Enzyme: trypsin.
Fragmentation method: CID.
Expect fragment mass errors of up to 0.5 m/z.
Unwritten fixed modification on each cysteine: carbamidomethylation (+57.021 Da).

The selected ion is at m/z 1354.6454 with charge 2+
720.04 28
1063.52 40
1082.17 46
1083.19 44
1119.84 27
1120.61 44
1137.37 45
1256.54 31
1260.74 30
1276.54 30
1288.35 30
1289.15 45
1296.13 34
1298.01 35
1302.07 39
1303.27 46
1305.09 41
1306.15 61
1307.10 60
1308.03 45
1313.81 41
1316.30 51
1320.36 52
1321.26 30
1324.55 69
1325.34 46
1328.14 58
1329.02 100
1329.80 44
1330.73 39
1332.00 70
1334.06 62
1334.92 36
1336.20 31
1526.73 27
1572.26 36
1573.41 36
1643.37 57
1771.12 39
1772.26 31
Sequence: NPEEIPWAEAGADFVVESTGVFTDK, 90%
Elemental formula: C122H178N28O42
Precursor error: +4.0 ppm
Intensity explained: 6%
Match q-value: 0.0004
Measured neutral mass: 2707.276 Da
Fragment ions:
mz,ion
1137.37,b_10
1063.52,y_20^2
1119.84,y_21^2